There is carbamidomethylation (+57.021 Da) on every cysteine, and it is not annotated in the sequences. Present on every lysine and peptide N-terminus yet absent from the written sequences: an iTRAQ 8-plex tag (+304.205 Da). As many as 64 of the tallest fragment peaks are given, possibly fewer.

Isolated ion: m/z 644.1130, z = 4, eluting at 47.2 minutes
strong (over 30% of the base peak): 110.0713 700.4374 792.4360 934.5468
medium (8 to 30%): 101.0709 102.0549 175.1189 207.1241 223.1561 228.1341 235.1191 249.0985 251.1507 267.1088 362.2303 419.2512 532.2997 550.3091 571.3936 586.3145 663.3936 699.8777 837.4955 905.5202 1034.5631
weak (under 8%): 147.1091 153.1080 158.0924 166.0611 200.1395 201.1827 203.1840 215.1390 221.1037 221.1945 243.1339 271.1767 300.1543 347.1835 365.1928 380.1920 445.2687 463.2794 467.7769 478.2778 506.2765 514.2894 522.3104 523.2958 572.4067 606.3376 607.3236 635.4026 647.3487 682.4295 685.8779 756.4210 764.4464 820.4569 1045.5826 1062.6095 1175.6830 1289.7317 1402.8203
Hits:
1. GTSLELEHLNLQPHEGLLLR, near certain
Precursor mass error: -2.0 ppm; Intensity explained: 91%; Bond coverage: 16 of 19; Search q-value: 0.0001; Observed mass: 2572.423 Da; Order not fixed by the main ion series: G16-L19
Peak annotations: 110.0713 [imm H]; 934.5468 [y8]; 792.4360 [b5]; 700.4374 [y6]; 571.3936 [y5]; 550.3091 [b3]; 1034.5631 [b7]; 586.3145 [b8^2+]; 699.8777 [b10^2+]; 102.0549 [imm E]; 175.1189 [y1]; 532.2997 [b3-H2O]; 663.3936 [b4]; 101.0709 [imm Q]; 837.4955 [y7]; 228.1341 [int. LN]; 235.1191 [int. PH]; 419.2512 [y7^2+]; 207.1241 [int. PH-CO]; 267.1088 [int. EH]; 223.1561 [int. HL-CO]; 251.1507 [int. HL]; 905.5202 [b6]; 362.2303 [b1]; 249.0985 [int. EH-H2O]; 380.1920 [int. LEH]; 1289.7317 [y11]; 463.2794 [b2]; 467.7769 [y8^2+]; 756.4210 [b11^2+]; 635.4026 [a4]; 200.1395 [int. LN-CO]; 1062.6095 [y9]; 445.2687 [b2-H2O]; 1175.6830 [y10]; 764.4464 [a5]; 365.1928 [int. HLN]; 820.4569 [b12^2+]; 682.4295 [y6-H2O]; 523.2958 [y9-NH3^2+]; 271.1767 [y2-NH3]; 478.2778 [int. HLNL]; 1045.5826 [y9-NH3]; 647.3487 [int. PHEGLL]; 522.3104 [a3]; 158.0924 [y1-NH3]; 215.1390 [int. LE-CO]; 300.1543 [int. EGL]; 243.1339 [int. LE]; 1402.8203 [y12]

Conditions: The sample under study is from Capra hircus. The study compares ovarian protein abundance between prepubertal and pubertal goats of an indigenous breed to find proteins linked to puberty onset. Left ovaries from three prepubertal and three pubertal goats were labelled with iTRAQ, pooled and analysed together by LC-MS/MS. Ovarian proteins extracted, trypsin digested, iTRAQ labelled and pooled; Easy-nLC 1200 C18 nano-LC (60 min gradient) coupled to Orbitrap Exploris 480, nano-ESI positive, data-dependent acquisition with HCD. Conditions of this sample: strain: Anhui white goat; material: ovary; itraq mix: prepubertal and pubertal ovaries. Protease used: trypsin.